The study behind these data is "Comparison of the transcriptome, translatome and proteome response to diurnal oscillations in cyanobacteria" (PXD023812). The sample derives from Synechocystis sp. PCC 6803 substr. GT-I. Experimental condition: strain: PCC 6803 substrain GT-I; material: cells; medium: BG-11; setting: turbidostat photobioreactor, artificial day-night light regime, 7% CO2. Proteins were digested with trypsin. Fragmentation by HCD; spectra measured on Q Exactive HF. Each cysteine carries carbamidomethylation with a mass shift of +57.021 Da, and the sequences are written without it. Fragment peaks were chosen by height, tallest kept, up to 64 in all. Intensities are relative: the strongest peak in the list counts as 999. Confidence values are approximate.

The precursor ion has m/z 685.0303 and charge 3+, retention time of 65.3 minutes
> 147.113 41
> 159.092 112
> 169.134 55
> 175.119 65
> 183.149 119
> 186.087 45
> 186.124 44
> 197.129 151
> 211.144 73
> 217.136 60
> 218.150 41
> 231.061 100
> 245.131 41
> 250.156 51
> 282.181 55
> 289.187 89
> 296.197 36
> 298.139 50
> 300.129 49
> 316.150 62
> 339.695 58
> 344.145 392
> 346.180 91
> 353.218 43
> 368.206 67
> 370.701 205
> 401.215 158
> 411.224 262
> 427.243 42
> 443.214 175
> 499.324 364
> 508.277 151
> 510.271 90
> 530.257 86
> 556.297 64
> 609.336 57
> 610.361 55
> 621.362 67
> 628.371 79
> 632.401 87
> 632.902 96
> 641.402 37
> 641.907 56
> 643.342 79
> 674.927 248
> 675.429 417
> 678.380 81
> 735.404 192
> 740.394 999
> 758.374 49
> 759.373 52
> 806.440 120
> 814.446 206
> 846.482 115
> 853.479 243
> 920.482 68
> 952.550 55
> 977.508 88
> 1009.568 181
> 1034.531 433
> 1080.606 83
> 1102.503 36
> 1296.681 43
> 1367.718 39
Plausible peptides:
1) (+26)-LGVDPLGGANVGYWEPIAAK (probable, 85%)
Modifications: an acetaldehyde adduct on the N-terminus
Theoretical neutral mass: 2052.0680 Da
Error: +0.5 ppm
Protein match: Phosphoglucomutase (pgm, P74643)
Residues: 253-272
Neutral mass: 2052.069 Da
Stretches of unproven order: L1-G2, P16-I17
Annotation: 147.113 [y1], 218.150 [y2], 289.187 [y3], 499.324 [y5], 628.371 [y6], 814.446 [y7], 977.508 [y8], 1034.531 [y9], 197.129 [b2], 296.197 [b3], 411.224 [b4], 508.277 [b5], 621.362 [b6], 678.380 [b7], 735.404 [b8], 806.440 [b9], 920.482 [b10], 610.361 [y6-H2O], 169.134 [a2], 186.087 [internal GGA], 282.181 [internal PIA], 300.129 [internal GGAN], 353.218 [internal PIAA], 510.271 [internal PLGGAN], 159.092 [Imm-W]